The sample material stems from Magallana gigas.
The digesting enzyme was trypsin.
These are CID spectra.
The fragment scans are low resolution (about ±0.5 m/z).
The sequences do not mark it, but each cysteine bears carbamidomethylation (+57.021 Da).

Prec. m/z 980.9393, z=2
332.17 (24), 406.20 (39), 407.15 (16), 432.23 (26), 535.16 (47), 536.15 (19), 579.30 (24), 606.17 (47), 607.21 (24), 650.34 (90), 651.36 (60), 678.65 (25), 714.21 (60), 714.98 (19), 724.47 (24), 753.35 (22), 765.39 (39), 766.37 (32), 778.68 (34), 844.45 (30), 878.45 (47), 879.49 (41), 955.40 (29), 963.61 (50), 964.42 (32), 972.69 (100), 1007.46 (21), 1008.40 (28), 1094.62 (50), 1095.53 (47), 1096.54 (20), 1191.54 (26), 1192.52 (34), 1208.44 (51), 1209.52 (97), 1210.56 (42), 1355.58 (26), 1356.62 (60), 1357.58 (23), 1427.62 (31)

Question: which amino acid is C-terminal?
Arginine, R.

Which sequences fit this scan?
(pyro)-QYMEAFNSELDAFKER (very strong, 99%)

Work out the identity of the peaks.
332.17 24 n/a
406.20 39 b3
407.15 16 n/a
432.23 26 y3
535.16 47 b4
536.15 19 b4 M+1
579.30 24 y4
606.17 47 b5
607.21 24 b5 M+1
650.34 90 y5
651.36 60 n/a
678.65 25 y11++
714.21 60 n/a
714.98 19 n/a
724.47 24 n/a
753.35 22 b6
765.39 39 y6
766.37 32 n/a
778.68 34 y13++
844.45 30 n/a
878.45 47 y7
879.49 41 n/a
955.40 29 n/a
963.61 50 n/a
964.42 32 n/a
972.69 100 n/a
1007.46 21 y8
1008.40 28 n/a
1094.62 50 y9
1095.53 47 n/a
1096.54 20 n/a
1191.54 26 y10-NH3
1192.52 34 n/a
1208.44 51 y10
1209.52 97 n/a
1210.56 42 n/a
1355.58 26 y11
1356.62 60 n/a
1357.58 23 n/a
1427.62 31 n/a

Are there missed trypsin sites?
1 in total, after K14.

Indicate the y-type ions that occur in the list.
y3, y4, y5, y6, y7, y8, y9, y10, y11 and y13.

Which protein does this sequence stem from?
Hsp90 chaperone protein kinase-targeting subunit (A0A8W8JDB6), residues 246 to 261 (shared; other genes: 2).